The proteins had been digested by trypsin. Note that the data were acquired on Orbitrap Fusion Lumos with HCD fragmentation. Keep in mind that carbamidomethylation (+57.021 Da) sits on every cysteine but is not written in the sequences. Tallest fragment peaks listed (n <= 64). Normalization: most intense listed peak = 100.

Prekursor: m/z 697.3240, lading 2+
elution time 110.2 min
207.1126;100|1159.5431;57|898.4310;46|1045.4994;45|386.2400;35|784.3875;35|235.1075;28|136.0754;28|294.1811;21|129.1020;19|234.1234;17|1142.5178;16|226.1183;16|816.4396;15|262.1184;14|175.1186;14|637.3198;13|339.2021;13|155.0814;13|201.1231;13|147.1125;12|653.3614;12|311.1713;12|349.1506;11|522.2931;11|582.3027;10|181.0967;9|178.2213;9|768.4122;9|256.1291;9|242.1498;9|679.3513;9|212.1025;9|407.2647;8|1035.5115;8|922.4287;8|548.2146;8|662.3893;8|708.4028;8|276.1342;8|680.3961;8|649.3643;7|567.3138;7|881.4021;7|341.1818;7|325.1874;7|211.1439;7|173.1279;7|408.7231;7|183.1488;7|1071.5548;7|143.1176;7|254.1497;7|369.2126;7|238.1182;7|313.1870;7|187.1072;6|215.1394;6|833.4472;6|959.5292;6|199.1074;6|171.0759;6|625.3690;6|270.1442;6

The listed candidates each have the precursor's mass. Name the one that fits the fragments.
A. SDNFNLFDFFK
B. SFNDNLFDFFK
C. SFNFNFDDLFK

Answer: C (SFNFNFDDLFK). Series b and y, matched ions: 4 for A, 8 for B and 11 for C.

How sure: 0.99
Interpreted peaks:
- y1-H2O, 129.1020
- y1, 147.1125
- a2, 207.1126
- int(FN-CO), 234.1234
- b2, 235.1075
- int(FN), 262.1184
- y2, 294.1811
- b3, 349.1506
- y3, 407.2647
- y4, 522.2931
- y5, 637.3198
- y6, 784.3875
- y7-NH3, 881.4021
- y7, 898.4310
- y8, 1045.4994
- y9-NH3, 1142.5178
- y9, 1159.5431